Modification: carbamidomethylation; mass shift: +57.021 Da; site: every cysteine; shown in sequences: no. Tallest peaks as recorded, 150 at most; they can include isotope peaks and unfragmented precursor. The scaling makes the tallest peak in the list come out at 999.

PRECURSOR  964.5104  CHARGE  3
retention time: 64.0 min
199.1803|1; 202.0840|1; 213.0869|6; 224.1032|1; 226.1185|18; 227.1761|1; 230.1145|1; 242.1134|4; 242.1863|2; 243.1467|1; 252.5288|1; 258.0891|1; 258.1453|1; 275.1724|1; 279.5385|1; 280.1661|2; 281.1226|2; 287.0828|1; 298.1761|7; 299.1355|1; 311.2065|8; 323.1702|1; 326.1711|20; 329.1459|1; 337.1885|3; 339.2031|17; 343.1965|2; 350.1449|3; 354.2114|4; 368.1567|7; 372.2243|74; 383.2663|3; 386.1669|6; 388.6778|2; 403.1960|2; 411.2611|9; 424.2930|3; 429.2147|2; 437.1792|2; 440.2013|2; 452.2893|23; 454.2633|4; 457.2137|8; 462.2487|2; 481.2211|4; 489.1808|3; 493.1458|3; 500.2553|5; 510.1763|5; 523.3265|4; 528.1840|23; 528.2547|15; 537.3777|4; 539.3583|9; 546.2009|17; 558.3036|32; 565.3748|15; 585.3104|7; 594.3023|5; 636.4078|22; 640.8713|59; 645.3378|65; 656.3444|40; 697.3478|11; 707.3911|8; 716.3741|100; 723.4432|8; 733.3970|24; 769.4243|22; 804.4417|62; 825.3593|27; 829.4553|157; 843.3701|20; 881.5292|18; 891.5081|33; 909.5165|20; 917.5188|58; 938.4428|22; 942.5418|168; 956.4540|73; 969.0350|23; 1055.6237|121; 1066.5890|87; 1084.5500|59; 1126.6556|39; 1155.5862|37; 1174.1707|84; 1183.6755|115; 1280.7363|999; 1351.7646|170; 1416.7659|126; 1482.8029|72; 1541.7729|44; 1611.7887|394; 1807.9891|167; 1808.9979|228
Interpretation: GPSGSCPSILKPDLMAPGALILASWPQK, 99%
Mods: only the fixed ones | Chemical formula: C130H211N33O37S2 | Calculated mass: 2890.5085 Da | Intensity explained: 82% | Cleavages seen: 20 of 27 | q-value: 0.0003 | Measured neutral mass: 2890.509 Da | Order not shown by the fragments: G1-S3, P7-I9, P12-L14, Q27-K28
Peak labels: 199.18 is int IL-CO, 213.09 is int PD, 224.10 is b3-H2O, 226.12 is int PQ, 227.18 is int IL, 242.11 is b3, 242.19 is int LK, 258.09 is int CP, 258.15 is y2-NH3, 275.17 is y2, 280.17 is int PSI-H2O, 281.12 is b4-H2O, 298.18 is int PSI, 299.14 is b4, 323.17 is y5++, 326.17 is int PDL, 329.15 is int PSGS, 339.20 is int PGAL, 354.21 is y3-H2O, 368.16 is b5-H2O, 372.22 is y3, 386.17 is b5, 411.26 is int PSIL, 452.29 is int PGALI, 454.26 is int LKPD, 457.21 is int PDLM, 528.18 is b6-H2O, 539.36 is int PSILK, 546.20 is b6, 558.30 is y4, 565.37 is int PGALIL, 636.41 is int PSILKP, 640.87 is y12++, 645.34 is y5, 716.37 is y6, 733.40 is y14-NH3++, 825.36 is b9-H2O, 829.46 is y7, 843.37 is b9, 938.44 is b10-H2O, 942.54 is y8, 956.45 is b10, 1055.62 is y9, 1084.55 is b11, 1126.66 is y10, 1183.68 is y11, 1280.74 is y12, 1351.76 is y13, 1482.80 is y14, 1611.79 is b16, 1807.99 is y17, 1809.00 is y17 13C

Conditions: For digestion, trypsin was used. Data were collected on Q Exactive.